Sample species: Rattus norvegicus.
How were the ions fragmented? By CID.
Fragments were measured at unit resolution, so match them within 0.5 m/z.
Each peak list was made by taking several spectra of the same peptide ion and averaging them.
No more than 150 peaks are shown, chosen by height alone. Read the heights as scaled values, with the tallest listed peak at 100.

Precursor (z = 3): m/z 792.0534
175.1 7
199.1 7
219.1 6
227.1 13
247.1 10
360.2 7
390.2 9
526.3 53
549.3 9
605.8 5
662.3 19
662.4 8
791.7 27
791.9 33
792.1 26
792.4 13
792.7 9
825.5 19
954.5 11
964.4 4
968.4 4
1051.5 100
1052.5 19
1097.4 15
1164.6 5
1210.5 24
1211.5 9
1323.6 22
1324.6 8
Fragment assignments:
| m/z | ion |
|---|---|
| 175.1 | y1 |
| 549.3 | y4 |
| 662.4 | y5 |
| 825.5 | y6 |
| 954.5 | y7 |
| 1051.5 | y8 |
| 526.3 | y8++ |
| 1164.6 | y9 |
| 247.1 | b2 |
| 360.2 | b3 |
| 968.4 | b8 |
| 1097.4 | b9 |
| 1210.5 | b10 |
| 605.8 | b10++ |
| 1323.6 | b11 |
| 219.1 | a2 |
| 1052.5 | y8 isotope |
| 1211.5 | b10 isotope |
| 1324.6 | b11 isotope |
Top candidate: VFIM(+15.99)DNCEELIPEYLNFIR
Conf.: almost certain
Runners-up: none
Molecular formula: C108H164N24O32S2; Calculated mass: 2373.1385 Da; Explained intensity: 68%; Bond coverage: 11 of 18; Protein match: Heat shock protein HSP 90-alpha (Hsp90aa1, P82995); Position in protein: 369-387; Protein's organism: Rattus norvegicus; Order taken from the database: V1-F2, M4-E8, N16-I18